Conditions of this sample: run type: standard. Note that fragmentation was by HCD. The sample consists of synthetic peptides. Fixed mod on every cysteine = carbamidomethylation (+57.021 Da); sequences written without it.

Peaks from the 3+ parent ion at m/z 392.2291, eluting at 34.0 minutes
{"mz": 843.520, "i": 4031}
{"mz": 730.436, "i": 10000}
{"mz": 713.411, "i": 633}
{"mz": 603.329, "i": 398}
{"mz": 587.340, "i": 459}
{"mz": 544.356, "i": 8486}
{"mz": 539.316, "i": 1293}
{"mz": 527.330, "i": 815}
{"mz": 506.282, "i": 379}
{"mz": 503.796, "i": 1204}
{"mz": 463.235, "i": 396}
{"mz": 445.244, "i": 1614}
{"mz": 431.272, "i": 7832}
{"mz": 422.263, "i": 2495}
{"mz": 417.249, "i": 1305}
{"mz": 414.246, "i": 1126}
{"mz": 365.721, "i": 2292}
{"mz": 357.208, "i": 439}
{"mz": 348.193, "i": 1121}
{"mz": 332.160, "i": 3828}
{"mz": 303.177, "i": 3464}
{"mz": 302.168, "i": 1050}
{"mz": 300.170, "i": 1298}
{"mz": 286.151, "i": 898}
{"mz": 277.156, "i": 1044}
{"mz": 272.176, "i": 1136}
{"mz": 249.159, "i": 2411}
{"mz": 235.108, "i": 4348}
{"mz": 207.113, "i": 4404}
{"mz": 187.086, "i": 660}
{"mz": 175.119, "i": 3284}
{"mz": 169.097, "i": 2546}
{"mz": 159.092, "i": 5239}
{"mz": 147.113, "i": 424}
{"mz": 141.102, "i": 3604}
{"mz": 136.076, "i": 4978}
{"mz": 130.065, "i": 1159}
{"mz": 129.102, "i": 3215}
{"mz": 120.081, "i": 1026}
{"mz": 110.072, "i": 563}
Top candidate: PAYLWLKQR
Certainty: high
Mods: none; Error: -0.3 ppm; Bonds covered: 8 of 8; Neutral mass: 1173.665 Da
Matched peaks:
{"mz": 843.520, "i": 4031} "y6"
{"mz": 730.436, "i": 10000} "y5"
{"mz": 713.411, "i": 633} "y5-NH3"
{"mz": 603.329, "i": 398} "none"
{"mz": 587.340, "i": 459} "none"
{"mz": 544.356, "i": 8486} "y4"
{"mz": 539.316, "i": 1293} "y8++"
{"mz": 527.330, "i": 815} "y4-NH3"
{"mz": 506.282, "i": 379} "none"
{"mz": 503.796, "i": 1204} "y7++"
{"mz": 463.235, "i": 396} "internal YLW"
{"mz": 445.244, "i": 1614} "b4"
{"mz": 431.272, "i": 7832} "y3"
{"mz": 422.263, "i": 2495} "y6++"
{"mz": 417.249, "i": 1305} "a4"
{"mz": 414.246, "i": 1126} "y3-NH3"
{"mz": 365.721, "i": 2292} "y5++"
{"mz": 357.208, "i": 439} "y5-NH3++"
{"mz": 348.193, "i": 1121} "internal AYL"
{"mz": 332.160, "i": 3828} "b3"
{"mz": 303.177, "i": 3464} "y2"
{"mz": 302.168, "i": 1050} "none"
{"mz": 300.170, "i": 1298} "internal LW"
{"mz": 286.151, "i": 898} "y2-NH3"
{"mz": 277.156, "i": 1044} "internal YL"
{"mz": 272.176, "i": 1136} "internal LW-CO"
{"mz": 249.159, "i": 2411} "internal YL-CO"
{"mz": 235.108, "i": 4348} "internal AY"
{"mz": 207.113, "i": 4404} "internal AY-CO"
{"mz": 187.086, "i": 660} "none"
{"mz": 175.119, "i": 3284} "y1"
{"mz": 169.097, "i": 2546} "b2"
{"mz": 159.092, "i": 5239} "Imm-W"
{"mz": 147.113, "i": 424} "none"
{"mz": 141.102, "i": 3604} "a2"
{"mz": 136.076, "i": 4978} "Imm-Y"
{"mz": 130.065, "i": 1159} "none"
{"mz": 129.102, "i": 3215} "none"
{"mz": 120.081, "i": 1026} "none"
{"mz": 110.072, "i": 563} "none"